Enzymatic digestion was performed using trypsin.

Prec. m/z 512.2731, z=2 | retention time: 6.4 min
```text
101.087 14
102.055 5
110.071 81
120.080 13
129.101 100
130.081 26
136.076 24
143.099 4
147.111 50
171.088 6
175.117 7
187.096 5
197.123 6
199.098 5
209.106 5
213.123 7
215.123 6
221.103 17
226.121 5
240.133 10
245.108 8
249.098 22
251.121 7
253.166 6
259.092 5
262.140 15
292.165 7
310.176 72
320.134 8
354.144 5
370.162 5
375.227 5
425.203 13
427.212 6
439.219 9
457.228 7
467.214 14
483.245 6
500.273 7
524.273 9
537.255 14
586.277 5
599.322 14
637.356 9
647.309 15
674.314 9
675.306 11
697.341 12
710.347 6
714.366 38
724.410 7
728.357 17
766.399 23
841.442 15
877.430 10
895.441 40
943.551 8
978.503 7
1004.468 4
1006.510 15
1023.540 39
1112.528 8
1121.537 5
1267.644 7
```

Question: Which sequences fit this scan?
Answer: KEELVDYK
Chance of being right: 99%
Next best: none

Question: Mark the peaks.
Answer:
* 102.055 = imm. E
* 129.101 = y1-18
* 136.076 = imm. Y
* 147.111 = y1
* 240.133 = b2-18
* 292.165 = y2-18
* 310.176 = y2
* 370.162 = b3-17
* 425.203 = y3
* 439.219 = b7^2
* 457.228 = internal ELVD
* 483.245 = b4-17
* 500.273 = b4
* 524.273 = y4
* 637.356 = y5
* 697.341 = b6-17
* 714.366 = b6
* 766.399 = y6
* 877.430 = b7
* 895.441 = y7
* 1023.540 = prec